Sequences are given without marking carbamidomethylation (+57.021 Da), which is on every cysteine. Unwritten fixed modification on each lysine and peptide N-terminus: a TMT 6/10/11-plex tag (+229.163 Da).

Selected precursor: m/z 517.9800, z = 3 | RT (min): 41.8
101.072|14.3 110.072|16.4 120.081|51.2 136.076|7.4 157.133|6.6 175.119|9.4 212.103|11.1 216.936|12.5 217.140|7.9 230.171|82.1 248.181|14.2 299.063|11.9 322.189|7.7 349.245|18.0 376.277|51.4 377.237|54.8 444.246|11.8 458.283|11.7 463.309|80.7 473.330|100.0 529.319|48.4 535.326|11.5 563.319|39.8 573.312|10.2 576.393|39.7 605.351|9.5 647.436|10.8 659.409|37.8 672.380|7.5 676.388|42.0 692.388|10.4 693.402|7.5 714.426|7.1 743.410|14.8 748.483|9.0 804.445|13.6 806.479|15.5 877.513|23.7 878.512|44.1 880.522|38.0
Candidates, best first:
1) VEAFQTAISK (confidence 99%)
Mods: only the fixed ones
Calculated monoisotopic mass: 1550.9074 Da
Precursor error: +6.9 ppm
Bond coverage: 8 of 9
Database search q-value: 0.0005
Labelled peaks: y1 376.277, y2 463.309, y3 576.393, y4 647.436, y5 748.483, b2 458.283, b3 529.319, b4 676.388, b5 804.445, immonium Q 101.072, immonium F 120.081, intact tag 230.171

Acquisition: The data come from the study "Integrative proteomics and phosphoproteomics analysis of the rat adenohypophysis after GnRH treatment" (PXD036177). Sample from Rattus norvegicus. Conditions of this sample: material: adenohypophysis; multiplexed conditions: negative control and GnRH (gonadorelin) treated. Enzyme used for proteolysis: trypsin. Spectra were acquired by HCD fragmentation; the instrument was Q Exactive HF.